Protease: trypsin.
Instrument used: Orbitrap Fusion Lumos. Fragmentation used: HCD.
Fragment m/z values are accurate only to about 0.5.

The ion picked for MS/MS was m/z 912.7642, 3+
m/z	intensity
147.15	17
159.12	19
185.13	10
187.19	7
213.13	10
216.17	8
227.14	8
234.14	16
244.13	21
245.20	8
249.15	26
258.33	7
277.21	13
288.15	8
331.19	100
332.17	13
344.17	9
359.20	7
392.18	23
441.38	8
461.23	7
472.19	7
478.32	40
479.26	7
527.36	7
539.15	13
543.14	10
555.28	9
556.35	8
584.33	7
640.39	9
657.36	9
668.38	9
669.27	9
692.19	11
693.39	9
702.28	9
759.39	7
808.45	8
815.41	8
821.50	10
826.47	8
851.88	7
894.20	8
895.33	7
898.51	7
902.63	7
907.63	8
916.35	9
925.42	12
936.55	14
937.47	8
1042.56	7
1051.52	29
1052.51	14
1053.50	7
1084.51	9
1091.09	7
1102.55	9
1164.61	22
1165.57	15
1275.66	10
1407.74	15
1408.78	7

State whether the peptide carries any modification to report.
Yes, this peptide carries oxidation on M6.

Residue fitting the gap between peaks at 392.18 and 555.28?
Subtraction gives 163.10, which matches the residue mass of tyrosine (Y) (163.06).

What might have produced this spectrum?
1. YIDYLM[Oxidation]TWVQDQLDDETLFPSK, probability 99%

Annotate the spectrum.
- 147.15: y1
- 159.12: W immonium
- 216.17: y2-H2O
- 234.14: y2
- 249.15: a2
- 277.21: b2
- 331.19: y3
- 392.18: b3
- 461.23: y4-NH3
- 478.32: y4
- 479.26: y4+i
- 527.36: a4
- 555.28: b4
- 640.39: a5
- 668.38: b5
- 759.39: y13-H2O^2
- 815.41: b6
- 821.50: y7
- 898.51: b7-H2O
- 916.35: b7
- 936.55: y8
- 937.47: y8+i
- 1051.52: y9
- 1052.51: y9+i
- 1084.51: b8-H2O
- 1102.55: b8
- 1164.61: y10
- 1165.57: y10+i
- 1275.66: y11-NH3
- 1407.74: y12
- 1408.78: y12+i

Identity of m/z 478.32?
mz=478.32; ion=y4; description=the last 4 residues (FPSK), charge 1+

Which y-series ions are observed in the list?
y1, y2, y3, y4, y7, y8, y9, y10 and y12.

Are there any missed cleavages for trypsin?
No.

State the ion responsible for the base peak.
m/z 331.19 is identified as y3, representing the last 3 residues (PSK), charge 1+.